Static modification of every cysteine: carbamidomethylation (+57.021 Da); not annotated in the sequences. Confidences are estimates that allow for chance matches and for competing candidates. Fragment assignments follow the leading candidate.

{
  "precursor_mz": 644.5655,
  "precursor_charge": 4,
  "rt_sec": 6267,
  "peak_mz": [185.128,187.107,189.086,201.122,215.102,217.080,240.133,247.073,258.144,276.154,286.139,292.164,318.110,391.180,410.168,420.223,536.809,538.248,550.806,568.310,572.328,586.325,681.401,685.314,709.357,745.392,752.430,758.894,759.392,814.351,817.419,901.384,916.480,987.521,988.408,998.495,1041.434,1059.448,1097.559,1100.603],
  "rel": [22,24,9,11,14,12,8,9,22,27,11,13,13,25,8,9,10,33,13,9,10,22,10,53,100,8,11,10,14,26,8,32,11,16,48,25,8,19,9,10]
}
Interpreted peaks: {"276.154": "y2", "391.180": "y3", "538.248": "y4", "685.314": "y5", "814.351": "y6", "901.384": "y7", "988.408": "y8", "1059.448": "y9", "420.223": "b4", "817.419": "b8", "916.480": "b9", "987.521": "b10", "1100.603": "b11", "550.806": "b11++", "586.325": "b12++", "709.357": "b14++", "758.894": "b15++", "258.144": "y2-H2O", "1041.434": "y9-H2O", "185.128": "int AL", "187.107": "int DV-CO", "189.086": "int SE-CO", "215.102": "int DV", "217.080": "int SE", "247.073": "int MD", "286.139": "int DVA", "292.164": "int YK", "318.110": "int AMD", "410.168": "int FFD", "568.310": "int PGKDVA", "759.392": "b15++ isotope"}
Assignment: AGYKPGKDVALAMDVASSEFFDEK
Confidence in the match: confident
Theoretical neutral mass: 2574.2312 Da | Precursor mass error: +0.7 ppm | Share of listed intensity explained: 86% | Neutral mass: 2574.233 Da | Residues whose order the peaks leave open: A1-K4, P5-D8, M13-D14, E23-K24

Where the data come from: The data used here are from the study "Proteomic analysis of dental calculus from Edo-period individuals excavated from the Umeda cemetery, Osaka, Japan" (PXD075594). Recorded for this sample: organism: Homo sapiens; material: dental calculus (archaeological). Digestion protease: trypsin. Setup: Q Exactive Plus, HCD.